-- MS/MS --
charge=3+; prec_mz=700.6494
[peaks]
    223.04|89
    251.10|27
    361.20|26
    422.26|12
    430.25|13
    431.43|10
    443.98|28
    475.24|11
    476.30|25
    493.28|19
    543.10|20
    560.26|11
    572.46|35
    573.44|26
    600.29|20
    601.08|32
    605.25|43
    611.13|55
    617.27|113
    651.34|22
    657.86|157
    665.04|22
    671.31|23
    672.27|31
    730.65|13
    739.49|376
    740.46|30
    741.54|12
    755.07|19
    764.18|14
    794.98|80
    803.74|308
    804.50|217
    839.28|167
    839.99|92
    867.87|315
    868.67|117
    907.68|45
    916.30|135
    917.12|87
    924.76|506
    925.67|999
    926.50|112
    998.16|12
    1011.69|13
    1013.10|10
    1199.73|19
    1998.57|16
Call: SYN(deam)GAEYN(deam)DVVGKEPNWR
Confidence: high
Mods: deamidation on N3 and deamidation on N8
Calculated mass: 2098.9232 Da
Bonds covered: 12 of 17
Order not shown by the fragments: S1-Y2, G12-E14, W17-R18
Fragment assignments: a2 at 223.04 | b2 at 251.10 | y2 at 361.20 | y7²⁺ at 443.98 | y3 at 475.24 | b5-H2O at 476.30 | y9²⁺ at 543.10 | y4 at 572.46 | b6-H2O at 605.25 | y16³⁺ at 617.27 | y11²⁺ at 657.86 | y12²⁺ at 739.49 | y13-H2O²⁺ at 794.98 | y13²⁺ at 803.74 | y14²⁺ at 839.28 | y15²⁺ at 867.87 | y16-H2O²⁺ at 916.30 | y16²⁺ at 925.67 | y10 at 1199.73

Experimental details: The sample derives from Arabidopsis thaliana. Protease: trypsin. Instrument | LTQ Orbitrap Velos. Expect fragment mass errors of up to 0.5 m/z.